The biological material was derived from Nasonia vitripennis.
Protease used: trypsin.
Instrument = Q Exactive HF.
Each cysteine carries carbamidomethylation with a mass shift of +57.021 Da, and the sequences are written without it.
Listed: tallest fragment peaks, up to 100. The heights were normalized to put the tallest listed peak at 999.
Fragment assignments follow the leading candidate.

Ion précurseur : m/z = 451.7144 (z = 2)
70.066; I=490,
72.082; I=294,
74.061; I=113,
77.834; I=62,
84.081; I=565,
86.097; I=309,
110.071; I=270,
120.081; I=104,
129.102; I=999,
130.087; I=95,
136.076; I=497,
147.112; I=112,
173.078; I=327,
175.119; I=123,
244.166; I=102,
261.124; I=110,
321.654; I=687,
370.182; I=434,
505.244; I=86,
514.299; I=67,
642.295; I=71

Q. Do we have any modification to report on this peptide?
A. No, nothing to report.

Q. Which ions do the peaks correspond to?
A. y1+ +K = 147.112, y2+ +P = 244.166, y4+ +CT = 505.244, y5+ +H = 642.295, y5++ = 321.654, y6++ +P = 370.182, b2+ +YP = 261.124, y1-H2O+ = 129.102, y1-NH3+ = 130.087, immonium P = 70.066, immonium T = 74.061, immonium K-NH3 = 84.081, immonium H = 110.071, immonium Y = 136.076

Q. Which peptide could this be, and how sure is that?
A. YPHCTPK
Probability correct: 0.99

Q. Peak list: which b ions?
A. b2.

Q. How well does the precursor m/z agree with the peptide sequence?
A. That is an error of +2.9 ppm, since the calculated m/z is 451.7131.